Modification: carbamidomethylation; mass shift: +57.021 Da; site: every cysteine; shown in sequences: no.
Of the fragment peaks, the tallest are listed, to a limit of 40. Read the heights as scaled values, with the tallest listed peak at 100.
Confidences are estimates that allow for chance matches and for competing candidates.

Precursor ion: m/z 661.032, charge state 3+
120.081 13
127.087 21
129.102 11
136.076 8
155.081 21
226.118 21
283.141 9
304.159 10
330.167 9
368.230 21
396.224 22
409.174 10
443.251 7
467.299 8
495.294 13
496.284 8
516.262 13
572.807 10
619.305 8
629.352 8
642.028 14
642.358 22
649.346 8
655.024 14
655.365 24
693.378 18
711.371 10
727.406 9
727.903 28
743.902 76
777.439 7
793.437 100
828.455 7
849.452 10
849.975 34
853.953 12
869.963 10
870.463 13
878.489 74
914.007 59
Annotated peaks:
* 304.159 = y2
* 619.305 = y5
* 516.262 = y9^2+
* 572.807 = y10^2+
* 629.352 = y11^2+
* 693.378 = y12^2+
* 743.902 = y13^2+
* 793.437 = y14^2+
* 849.975 = y15^2+
* 878.489 = y16^2+
* 914.007 = y17^2+
* 642.028 = y18^3+
* 155.081 = b2
* 226.118 = b3
* 283.141 = b4
* 396.224 = b5
* 495.294 = b6
* 127.087 = a2
* 368.230 = a5
* 467.299 = a6
* 655.024 = parent-18^3+
* 642.358 = y18^3+ isotope
Plausible peptides:
- GPAGLVTQLLRQGASVEER	almost certain
Modified residues: none
Calculated mass: 1980.0752 Da
Explained intensity: 74%
Cleavages seen: 12 of 18

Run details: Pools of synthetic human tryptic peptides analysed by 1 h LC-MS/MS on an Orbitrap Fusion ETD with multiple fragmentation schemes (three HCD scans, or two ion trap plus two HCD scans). Recorded for this sample: run type: standard. The fragmentation method was HCD. Origin: chemical peptide synthesis.